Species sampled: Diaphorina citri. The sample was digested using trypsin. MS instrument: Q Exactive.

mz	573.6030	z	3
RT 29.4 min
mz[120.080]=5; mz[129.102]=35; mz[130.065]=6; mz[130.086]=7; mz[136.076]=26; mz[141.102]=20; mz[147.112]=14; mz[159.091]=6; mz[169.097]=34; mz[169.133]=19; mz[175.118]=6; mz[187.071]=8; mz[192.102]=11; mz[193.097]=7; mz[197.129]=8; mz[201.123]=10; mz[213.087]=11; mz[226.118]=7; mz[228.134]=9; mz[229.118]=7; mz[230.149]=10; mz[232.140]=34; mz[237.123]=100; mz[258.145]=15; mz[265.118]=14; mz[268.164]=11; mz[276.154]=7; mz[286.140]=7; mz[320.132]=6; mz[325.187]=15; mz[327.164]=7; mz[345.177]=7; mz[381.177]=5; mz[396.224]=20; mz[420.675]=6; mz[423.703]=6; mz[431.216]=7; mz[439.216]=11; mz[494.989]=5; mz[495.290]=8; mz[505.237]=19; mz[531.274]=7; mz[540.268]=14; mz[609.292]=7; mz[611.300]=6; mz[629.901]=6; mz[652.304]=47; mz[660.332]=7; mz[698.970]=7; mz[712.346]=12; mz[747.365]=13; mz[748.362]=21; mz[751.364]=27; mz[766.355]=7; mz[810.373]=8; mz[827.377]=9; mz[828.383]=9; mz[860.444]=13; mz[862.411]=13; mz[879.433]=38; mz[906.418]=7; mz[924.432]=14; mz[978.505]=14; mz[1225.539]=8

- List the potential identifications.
  TYTKDWPDTATYEK [firm, 99%]

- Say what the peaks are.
  - 147.112: y1 +K
- 276.154: y2 +E
- 439.216: y3 +Y
- 540.268: y4 +T
- 611.300: y5 +A
- 712.346: y6 +T
- 827.377: y7 +D
- 924.432: y8 +P
- 1225.539: y10 +DW
- 265.118: b2 +TY
- 609.292: b5 +TKD
- 129.102: y1-H2O
- 130.086: y1-NH3
- 258.145: y2-H2O
- 906.418: y8-H2O
- 237.123: a2
- 327.164: internal TKD-H2O
- 345.177: internal TKD
- 136.076: immonium Y
- 159.091: immonium W
- 828.383: y7 iso1
Further peaks fit a co-eluting peptide: APVQVFGTDGR, 2+, precursor 573.80. Ions: b2 169.097, y1 175.118, y2 232.140, b3 268.164, b4 396.224, b5 495.290, y5 505.237, y6 652.304, y8 879.433, y9 978.505